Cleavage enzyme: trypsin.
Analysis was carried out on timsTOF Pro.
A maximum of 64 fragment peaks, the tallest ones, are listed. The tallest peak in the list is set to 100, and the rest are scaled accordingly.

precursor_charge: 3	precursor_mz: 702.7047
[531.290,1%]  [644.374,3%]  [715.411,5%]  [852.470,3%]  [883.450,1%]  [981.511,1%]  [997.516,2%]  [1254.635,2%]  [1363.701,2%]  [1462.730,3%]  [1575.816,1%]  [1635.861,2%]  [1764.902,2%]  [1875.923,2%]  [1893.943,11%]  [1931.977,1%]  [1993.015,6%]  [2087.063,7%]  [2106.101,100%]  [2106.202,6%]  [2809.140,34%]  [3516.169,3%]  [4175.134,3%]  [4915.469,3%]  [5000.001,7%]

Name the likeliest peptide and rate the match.
LVEELRQEQEHALQVER
Posterior probability: 99%
Could also be: none in contention

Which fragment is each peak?
531.290 is y4; 644.374 is y5; 715.411 is y6; 852.470 is y7; 981.511 is y8; 1254.635 is b10; 1462.730 is b12; 1575.816 is b13; 1635.861 is y13; 1764.902 is y14; 1875.923 is y15-H2O; 1893.943 is y15; 1931.977 is b16; 1993.015 is y16; 2106.101 is precursor

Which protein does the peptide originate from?
Myosin heavy chain (EDS130_LOCUS12759, A0A814DMT6, Adineta ricciae), residues 1908 to 1924; it is shared, with other genes numbering 7.

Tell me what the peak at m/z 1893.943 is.
The annotation at m/z 1893.943 is y15, which stands for the last 15 residues (EELRQEQEHALQVER), charge 1+.

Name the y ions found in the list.
y4, y5, y6, y7, y8, y13, y14, y15 and y16.